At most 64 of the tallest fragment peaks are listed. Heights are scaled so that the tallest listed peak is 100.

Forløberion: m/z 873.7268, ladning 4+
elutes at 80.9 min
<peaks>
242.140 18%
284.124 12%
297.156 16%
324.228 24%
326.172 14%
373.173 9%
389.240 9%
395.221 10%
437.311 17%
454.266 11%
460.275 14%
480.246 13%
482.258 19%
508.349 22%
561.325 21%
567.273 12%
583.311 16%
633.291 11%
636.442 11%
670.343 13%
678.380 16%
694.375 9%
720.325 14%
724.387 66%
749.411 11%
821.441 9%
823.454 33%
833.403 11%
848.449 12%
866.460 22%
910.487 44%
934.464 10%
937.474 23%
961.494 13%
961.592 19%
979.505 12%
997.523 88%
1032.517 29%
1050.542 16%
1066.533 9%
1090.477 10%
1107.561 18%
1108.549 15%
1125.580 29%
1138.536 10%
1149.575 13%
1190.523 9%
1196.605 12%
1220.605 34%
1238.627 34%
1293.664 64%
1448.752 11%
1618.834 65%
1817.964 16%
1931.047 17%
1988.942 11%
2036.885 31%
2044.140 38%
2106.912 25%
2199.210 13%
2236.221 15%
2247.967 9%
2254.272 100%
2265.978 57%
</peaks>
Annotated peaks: 389.240: y3, 460.275: y4, 561.325: y5, 724.387: y6, 823.454: y7, 910.487: y8, 997.523: y9, 1125.580: y10, 1196.605: y11, 1293.664: y12, 1618.834: y15, 1817.964: y17, 1931.047: y18, 2044.140: y19, 2254.272: y21, 373.173: b4, 583.311: b6, 670.343: b7, 866.460: b9, 1066.533: b11, 1238.627: b13, 1448.752: b15, 2199.210: b22, 979.505: y9-18, 1107.561: y10-18, 1108.549: y10-17, 848.449: b9-18, 1149.575: b12-18, 1220.605: b13-18, 297.156: internal-PAQ, 324.228: internal-PII, 326.172: internal-PVE, 437.311: internal-PIIL, 454.266: internal-KPVE, 482.258: internal-PSPIS, 508.349: internal-PIILA, 636.442: internal-PIILAK
Putative IDs:
1. TSPSPISPVAETAPIILAKPVEPAQSSVYTALEK (high, 99%)
PTMs: none
Molecular formula: C158H259N37O51
Monoisotopic mass: 3490.8811 Da
Error: -0.9 ppm
Share of listed intensity explained: 69%
Bonds covered: 20 of 33
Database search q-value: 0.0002
Taxon: Sordaria macrospora
Precursor neutral mass: 3490.878 Da
Termini: one end was not made by the enzyme
Stretches of unproven order: T1-S4, P5-I6, P8-V9, A10-E11, T12-A13, P14-I15, A18-K19, P20-E22, L32-K34

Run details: In terms of species, the sample is from Sordaria macrospora. The sample: strain: R19027 (wild type); genotype: wild type; genome: PRJNA391581; material: mycelium; time: 7 days; medium: BMM liquid medium; method: trypsin digestion, pH 8. Protein digestion was performed with trypsin.